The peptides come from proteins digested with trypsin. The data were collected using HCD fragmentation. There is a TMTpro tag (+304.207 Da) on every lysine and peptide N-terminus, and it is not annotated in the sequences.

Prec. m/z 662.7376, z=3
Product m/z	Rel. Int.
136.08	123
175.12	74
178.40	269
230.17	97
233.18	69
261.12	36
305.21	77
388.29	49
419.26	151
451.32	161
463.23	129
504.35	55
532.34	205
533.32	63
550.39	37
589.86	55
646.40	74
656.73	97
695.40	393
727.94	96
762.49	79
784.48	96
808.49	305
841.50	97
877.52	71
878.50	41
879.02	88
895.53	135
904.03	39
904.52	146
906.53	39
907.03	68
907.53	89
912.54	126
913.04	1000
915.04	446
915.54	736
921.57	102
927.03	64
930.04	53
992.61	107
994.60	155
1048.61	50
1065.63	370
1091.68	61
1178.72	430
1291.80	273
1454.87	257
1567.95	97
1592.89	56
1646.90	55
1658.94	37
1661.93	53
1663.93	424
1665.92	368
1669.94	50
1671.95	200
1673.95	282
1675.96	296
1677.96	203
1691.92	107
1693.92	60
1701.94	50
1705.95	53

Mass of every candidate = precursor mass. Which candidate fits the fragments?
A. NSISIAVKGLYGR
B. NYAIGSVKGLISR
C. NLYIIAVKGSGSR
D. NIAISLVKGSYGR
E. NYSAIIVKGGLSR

(C)
Matched b and y ions by option: 5 for A, 5 for B, 22 for C, 8 for D and 7 for E.

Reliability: 99%
Peak labels:
y9	1178.72
b3	695.40
y8	1065.63
b4	808.49
y10	1291.80
y11	1454.87
b2	532.34
y7	994.60
b1	419.26
y6	895.53
y5	463.23
imm Y	136.08
b6	992.61
b5	921.57
y12	1567.95
precursor-H2O 3+	656.73
y11 2+	727.94
y12 2+	784.48
b8 2+	762.49
cleaved tag	305.21
y10 2+	646.40
y1	175.12
y6-H2O	877.52
y8 2+	533.32
b7	1091.68
y9 2+	589.86
a2	504.35
y8-NH3	1048.61
y6-NH3	878.50